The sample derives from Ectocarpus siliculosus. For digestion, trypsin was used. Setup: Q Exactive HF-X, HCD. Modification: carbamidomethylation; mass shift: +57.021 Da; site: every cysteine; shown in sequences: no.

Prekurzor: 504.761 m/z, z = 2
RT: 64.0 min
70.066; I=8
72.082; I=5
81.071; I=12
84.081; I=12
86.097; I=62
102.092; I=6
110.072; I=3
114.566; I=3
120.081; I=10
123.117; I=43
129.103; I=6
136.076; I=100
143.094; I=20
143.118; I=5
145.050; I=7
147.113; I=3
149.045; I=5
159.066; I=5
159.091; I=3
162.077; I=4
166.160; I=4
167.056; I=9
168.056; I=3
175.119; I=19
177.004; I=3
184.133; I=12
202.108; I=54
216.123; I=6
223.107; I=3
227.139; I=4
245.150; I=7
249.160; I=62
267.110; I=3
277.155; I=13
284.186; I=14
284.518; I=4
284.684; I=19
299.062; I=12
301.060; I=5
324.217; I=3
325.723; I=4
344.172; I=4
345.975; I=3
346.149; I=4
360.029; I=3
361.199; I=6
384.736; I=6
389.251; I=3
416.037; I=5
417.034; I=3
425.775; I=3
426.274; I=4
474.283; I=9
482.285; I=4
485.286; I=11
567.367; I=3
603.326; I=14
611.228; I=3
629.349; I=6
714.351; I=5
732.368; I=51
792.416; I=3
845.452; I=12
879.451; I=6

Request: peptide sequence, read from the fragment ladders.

Precursor at m/z 504.761 and 2+, hence neutral mass 1007.507 Da.

The y ladder begins at 19.018 (water plus a proton) and is read from the C-terminus:
y1 175.119: +156.101 = R
y2 361.199: +186.080 = W
y3 474.283: +113.084 = L/I
y4 603.326: +129.043 = E
y5 732.368: +129.042 = E
y6 845.452: +113.084 = L/I
Going from the last y ion to the whole peptide (MH+): 163.06 = Y

The assignment is YLEELWR, and calculation gives its mass as 1007.508 Da. The mass differences alone cannot distinguish L from I.

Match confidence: 99%
What each peak is: 175.119 is y1+ +R, 361.199 is y2+ +W, 474.283 is y3+ +L, 603.326 is y4+ +E, 732.368 is y5+ +E, 845.452 is y6+ +L, 277.155 is b2+ +YL, 344.172 is y2-NH3+, 714.351 is y5-H2O+, 249.160 is a2+, 86.097 is Imm-L/I, 136.076 is Imm-Y, 159.091 is Imm-W